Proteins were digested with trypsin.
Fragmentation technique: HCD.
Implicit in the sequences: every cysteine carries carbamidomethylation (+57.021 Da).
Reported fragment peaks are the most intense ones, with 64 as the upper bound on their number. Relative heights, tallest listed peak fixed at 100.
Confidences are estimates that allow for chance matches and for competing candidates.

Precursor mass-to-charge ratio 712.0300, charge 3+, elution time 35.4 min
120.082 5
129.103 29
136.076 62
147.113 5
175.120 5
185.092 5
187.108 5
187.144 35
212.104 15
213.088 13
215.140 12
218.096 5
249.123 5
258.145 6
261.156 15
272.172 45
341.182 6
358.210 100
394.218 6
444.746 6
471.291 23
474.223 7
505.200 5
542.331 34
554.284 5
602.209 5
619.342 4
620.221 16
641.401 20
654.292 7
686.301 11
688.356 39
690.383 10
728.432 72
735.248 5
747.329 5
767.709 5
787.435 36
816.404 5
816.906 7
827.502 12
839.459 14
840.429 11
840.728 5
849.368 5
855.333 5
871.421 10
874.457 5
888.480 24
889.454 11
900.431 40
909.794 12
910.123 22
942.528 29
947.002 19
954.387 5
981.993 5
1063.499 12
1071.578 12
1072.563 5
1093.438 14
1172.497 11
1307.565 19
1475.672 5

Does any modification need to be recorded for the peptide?
No.

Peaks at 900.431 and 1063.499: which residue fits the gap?
Gap 163.068: tyrosine (Y), residue mass 163.063.

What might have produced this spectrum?
TIKETDPDYEDVSVALPNK
Certainty: 90%
Alternatives: none in contention

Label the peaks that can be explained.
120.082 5 none
129.103 29 y1-H2O+
136.076 62 Y immonium
147.113 5 y1+
175.120 5 none
185.092 5 int. DP-CO
187.108 5 int. VS
187.144 35 a2+
212.104 15 int. PN
213.088 13 int. DP
215.140 12 b2+
218.096 5 none
249.123 5 none
258.145 6 int. KE
261.156 15 y2+
272.172 45 none
341.182 6 y3-NH3+
358.210 100 y3+
394.218 6 none
444.746 6 none
471.291 23 y4+
474.223 7 int. KETD
505.200 5 none
542.331 34 y5+
554.284 5 none
602.209 5 none
619.342 4 none
620.221 16 int. PDYED
641.401 20 y6+
654.292 7 b11++
686.301 11 none
688.356 39 b6+
690.383 10 none
728.432 72 y7+
735.248 5 none
747.329 5 none
767.709 5 none
787.435 36 none
816.404 5 none
816.906 7 none
827.502 12 y8+
839.459 14 none
840.429 11 none
840.728 5 none
849.368 5 none
855.333 5 none
871.421 10 none
874.457 5 none
888.480 24 none
889.454 11 none
900.431 40 b8+
909.794 12 none
910.123 22 none
942.528 29 y9+
947.002 19 none
954.387 5 none
981.993 5 none
1063.499 12 b9+
1071.578 12 y10+
1072.563 5 none
1093.438 14 none
1172.497 11 none
1307.565 19 b11+
1475.672 5 b13-H2O+

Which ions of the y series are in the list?
y1, y2, y3, y4, y5, y6, y7, y8, y9 and y10.

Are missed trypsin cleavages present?
1 altogether: after K3.

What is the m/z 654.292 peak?
Ion: b11++. m/z: 654.292. Corresponds to the first 11 residues (TIKETDPDYED), charge 2+.